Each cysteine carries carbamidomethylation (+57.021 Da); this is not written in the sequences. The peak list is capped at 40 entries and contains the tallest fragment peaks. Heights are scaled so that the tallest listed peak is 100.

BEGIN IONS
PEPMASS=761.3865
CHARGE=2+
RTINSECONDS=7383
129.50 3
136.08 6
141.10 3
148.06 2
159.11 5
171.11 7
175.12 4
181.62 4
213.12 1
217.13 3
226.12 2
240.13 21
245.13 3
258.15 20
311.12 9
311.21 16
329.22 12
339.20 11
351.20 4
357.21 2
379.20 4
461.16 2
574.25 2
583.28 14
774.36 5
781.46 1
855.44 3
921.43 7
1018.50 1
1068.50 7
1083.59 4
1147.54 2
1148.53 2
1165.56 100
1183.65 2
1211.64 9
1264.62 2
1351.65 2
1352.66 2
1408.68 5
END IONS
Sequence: no confident match

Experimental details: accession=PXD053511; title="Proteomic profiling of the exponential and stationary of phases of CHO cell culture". Organism(s): Cricetulus griseus. The sample: strain: CHO-K1GS (non-antibody producing); material: cell pellet; medium: CD FortiCHO with 4 mM L-glutamine; treatment: cycloheximide before harvest; dose: 100 µg/ml for 5 min; time: 96 h (exponential phase). The protease here was trypsin. MS2 spectra: HCD, acquired on Orbitrap Eclipse.